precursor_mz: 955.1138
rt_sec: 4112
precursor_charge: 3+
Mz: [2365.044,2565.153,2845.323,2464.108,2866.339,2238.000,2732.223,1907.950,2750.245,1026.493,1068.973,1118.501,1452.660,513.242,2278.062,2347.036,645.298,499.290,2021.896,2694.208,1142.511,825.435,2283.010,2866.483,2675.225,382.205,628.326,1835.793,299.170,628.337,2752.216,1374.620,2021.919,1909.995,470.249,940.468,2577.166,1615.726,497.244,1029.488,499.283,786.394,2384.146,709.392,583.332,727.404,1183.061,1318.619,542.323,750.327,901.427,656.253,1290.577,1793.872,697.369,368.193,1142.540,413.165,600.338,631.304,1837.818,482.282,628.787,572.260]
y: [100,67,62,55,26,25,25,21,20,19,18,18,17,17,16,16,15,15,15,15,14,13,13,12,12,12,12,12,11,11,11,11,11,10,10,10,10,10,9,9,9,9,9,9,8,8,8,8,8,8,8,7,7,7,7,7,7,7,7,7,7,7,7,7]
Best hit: IGQTVEVDSVGYYYFDSDQNLWHK 99%
Monoisotopic mass: 2862.3137 Da; Bonds covered: 17 of 23; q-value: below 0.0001; Measured neutral mass: 2862.320 Da
Fragment matches: {"y19": 2365.044, "y21": 2565.153, "y20": 2464.108, "y23-H2O": 2732.223, "y23": 2750.245, "y17^2": 1068.973, "y18^2": 1118.501, "y11": 1452.660, "y19-H2O": 2347.036, "y10^2": 645.298, "b5": 499.290, "y16": 2021.896, "y9": 1142.511, "y6": 825.435, "y22-H2O": 2675.225, "b4-H2O": 382.205, "b6": 628.326, "y14": 1835.793, "b3": 299.170, "y3": 470.249, "y7": 940.468, "y12": 1615.726, "b7-H2O": 709.392, "y4": 583.332, "b7": 727.404, "y5": 697.369, "a6": 600.338}

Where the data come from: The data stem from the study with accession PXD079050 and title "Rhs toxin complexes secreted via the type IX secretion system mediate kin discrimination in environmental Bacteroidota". The sample under study is from Chryseobacterium nematophagum. Sample conditions: material: culture supernatant (secreted proteins); genotype: wild type; time: overnight culture; extract: TCA precipitation. The protease here was trypsin. Data acquired on timsTOF HT.